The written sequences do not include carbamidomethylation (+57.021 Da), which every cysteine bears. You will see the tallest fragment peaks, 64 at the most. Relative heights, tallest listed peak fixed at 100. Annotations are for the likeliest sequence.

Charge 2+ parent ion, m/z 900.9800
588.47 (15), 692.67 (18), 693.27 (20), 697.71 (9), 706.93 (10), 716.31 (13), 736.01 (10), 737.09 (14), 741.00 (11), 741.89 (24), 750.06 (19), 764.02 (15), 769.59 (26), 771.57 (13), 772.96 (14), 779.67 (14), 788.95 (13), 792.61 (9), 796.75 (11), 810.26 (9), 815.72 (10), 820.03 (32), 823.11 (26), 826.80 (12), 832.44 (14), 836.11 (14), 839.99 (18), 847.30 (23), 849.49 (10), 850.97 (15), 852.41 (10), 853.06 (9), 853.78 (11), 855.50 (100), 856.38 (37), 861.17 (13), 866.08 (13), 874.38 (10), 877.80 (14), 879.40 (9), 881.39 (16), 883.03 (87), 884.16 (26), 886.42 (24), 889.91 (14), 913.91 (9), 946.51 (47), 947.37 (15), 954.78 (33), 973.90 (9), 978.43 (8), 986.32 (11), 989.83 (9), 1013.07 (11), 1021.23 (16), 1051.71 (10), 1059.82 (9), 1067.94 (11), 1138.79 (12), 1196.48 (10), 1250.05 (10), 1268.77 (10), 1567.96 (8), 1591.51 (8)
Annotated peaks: 588.47 is y6; 855.50 is y9; 954.78 is y10; 1138.79 is y12; 847.30 is b8; 946.51 is b9; 716.31 is b7-H2O; 856.38 is y9 isotope; 947.37 is b9 isotope
Rank 1: SM[+15.9949]AVEEALVPAVIVGSGR 0.65
Measured neutral mass: 1799.945 Da

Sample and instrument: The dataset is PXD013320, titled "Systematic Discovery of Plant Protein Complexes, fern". The analysed material came from Ceratopteris richardii. Recorded for this sample: run type: fraction series; material: frond extract; extract: native extract, size exclusion chromatography. Digestion protease: trypsin. The data come from Orbitrap Fusion. The fragment scans are low resolution (about ±0.5 m/z).